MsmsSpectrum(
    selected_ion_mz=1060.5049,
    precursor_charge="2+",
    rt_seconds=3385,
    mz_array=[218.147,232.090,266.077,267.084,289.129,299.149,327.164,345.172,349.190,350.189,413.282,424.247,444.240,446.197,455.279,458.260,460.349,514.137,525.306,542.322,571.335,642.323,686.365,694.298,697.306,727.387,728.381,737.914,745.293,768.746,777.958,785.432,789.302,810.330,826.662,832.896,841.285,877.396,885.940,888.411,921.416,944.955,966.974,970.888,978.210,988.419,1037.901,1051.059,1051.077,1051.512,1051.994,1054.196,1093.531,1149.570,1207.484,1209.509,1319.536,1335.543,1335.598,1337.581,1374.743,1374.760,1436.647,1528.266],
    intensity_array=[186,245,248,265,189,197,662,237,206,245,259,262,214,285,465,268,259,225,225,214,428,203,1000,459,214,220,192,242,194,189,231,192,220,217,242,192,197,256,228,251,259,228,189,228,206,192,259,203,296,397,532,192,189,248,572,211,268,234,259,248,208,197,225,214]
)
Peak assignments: y2 +AK (218.147), y3 +M (349.190), y6 +ETD (694.298), y10 (1207.484), y11 +K (1335.598), y15++ (888.411), y16++ +I (944.955), b2 +[Carbamidomethyl]-SS (232.090), b3 +I (345.172), b4 +L (458.260), b5 +L (571.335), b6 +D (686.365), b7 +V (785.432), y4-H2O (446.197), b3-H2O (327.164), b15-H2O++ (877.396), p-H2O++ (1051.512), p-NH3++ (1051.994), internal ILLD (455.279)
Call: [Carbamidomethyl]-SSILLDVKPWDDETDMAK
Certainty: fair, 75%
Precursor neutral mass: 2118.995 Da

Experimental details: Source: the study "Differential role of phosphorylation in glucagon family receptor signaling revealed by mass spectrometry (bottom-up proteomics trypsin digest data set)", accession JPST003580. The biological material was derived from Homo sapiens. The sample: strain: FreeStyle 293-F; material: cells; treatment: GIP (1-42); dose: 1 µM; time: 10 min. The proteins underwent trypsin digestion.